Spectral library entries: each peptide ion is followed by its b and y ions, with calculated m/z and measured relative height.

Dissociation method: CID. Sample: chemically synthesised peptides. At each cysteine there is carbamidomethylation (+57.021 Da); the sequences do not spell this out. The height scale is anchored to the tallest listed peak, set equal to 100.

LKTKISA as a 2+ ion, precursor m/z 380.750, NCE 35
177.087|6 (y2+)
242.186|30 (b2+)
290.171|3 (y3+)
324.208|14 (y6++)
336.226|8 (b6++)
343.234|6 (b3+)
418.266|6 (y4+)
471.329|3 (b4+)
519.314|100 (y5+)
584.413|6 (b5+)
647.409|6 (y6+)
671.445|1 (b6+)

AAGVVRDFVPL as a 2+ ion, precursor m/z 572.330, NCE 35
229.155|44 (y2+)
299.171|1 (b4+)
328.223|3 (y3+)
458.256|1 (b9++)
501.293|1 (y9++)
506.782|5 (b10++)
554.341|5 (b6+)
746.420|2 (y6+)
816.436|5 (b8+)
845.488|4 (y7+)
915.505|100 (b9+)

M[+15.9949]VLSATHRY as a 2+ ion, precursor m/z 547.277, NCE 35
247.111|27 (b2+)
338.182|16 (y2+)
360.195|50 (b3+)
367.683|7 (y6++)
424.225|23 (y7++)
447.227|9 (b4+)
456.740|36 (b8++)
473.759|2 (y8++)
475.241|20 (y3+)
518.264|5 (b5+)
576.289|34 (y4+)
619.312|2 (b6+)
647.326|34 (y5+)
734.358|100 (y6+)
756.371|7 (b7+)
847.442|70 (y7+)

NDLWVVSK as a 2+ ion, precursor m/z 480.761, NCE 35
147.113|2 (y1+)
230.077|40 (b2+)
234.145|14 (y2+)
309.684|1 (y5++)
333.213|17 (y3+)
343.161|63 (b3+)
366.226|2 (y6++)
423.740|3 (y7++)
432.282|36 (y4+)
529.241|14 (b4+)
618.361|100 (y5+)
628.309|9 (b5+)
727.377|12 (b6+)
731.445|87 (y6+)
814.409|3 (b7+)
846.472|4 (y7+)